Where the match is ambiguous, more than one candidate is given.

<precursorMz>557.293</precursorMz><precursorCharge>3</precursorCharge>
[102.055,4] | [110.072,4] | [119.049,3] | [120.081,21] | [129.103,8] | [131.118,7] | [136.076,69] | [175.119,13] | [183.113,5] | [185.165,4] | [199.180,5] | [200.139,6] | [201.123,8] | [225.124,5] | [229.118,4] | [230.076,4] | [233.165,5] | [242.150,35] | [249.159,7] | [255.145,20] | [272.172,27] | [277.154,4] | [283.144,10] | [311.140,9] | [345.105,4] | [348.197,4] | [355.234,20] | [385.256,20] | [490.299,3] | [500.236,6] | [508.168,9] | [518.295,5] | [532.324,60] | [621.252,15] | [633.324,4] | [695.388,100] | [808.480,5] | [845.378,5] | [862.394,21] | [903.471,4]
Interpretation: IQLYDNDIYFIPR (99%)
Mods: none
Calculated mass: 1668.8512 Da
Share of listed intensity explained: 85%
From protein: Lysine-specific demethylase RSBN1L (RSBN1L, Q6PCB5)
Residues: 657-669
Organism: Homo sapiens
Order not shown by the fragments: I1-Q2, N6-D7
Peak identities: 120.081 = imm(F), 136.076 = imm(Y), 175.119 = y1, 201.123 = int. DI-28, 225.124 = b2-17, 229.118 = int. DI, 230.076 = int. DN, 242.150 = b2, 249.159 = int. LY-28, 255.145 = y2-17, 272.172 = y2, 277.154 = int. LY, 283.144 = int. YF-28, 311.140 = int. YF, 345.105 = int. DND, 348.197 = y5^2, 355.234 = b3, 385.256 = y3, 490.299 = a4, 508.168 = int. YDND, 518.295 = b4, 532.324 = y4, 633.324 = b5, 695.388 = y5, 862.394 = b7

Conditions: Sample species: Homo sapiens. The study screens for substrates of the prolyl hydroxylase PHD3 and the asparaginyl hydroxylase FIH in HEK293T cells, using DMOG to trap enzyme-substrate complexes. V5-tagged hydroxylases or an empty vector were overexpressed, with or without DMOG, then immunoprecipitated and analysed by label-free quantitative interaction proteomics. The sample: strain: HEK293T; medium: DMEM with 10% fetal calf serum and 2 mM glutamine; method: Q Exactive, HCD, label-free. The sample was digested using trypsin. The experiment used HCD for fragmentation.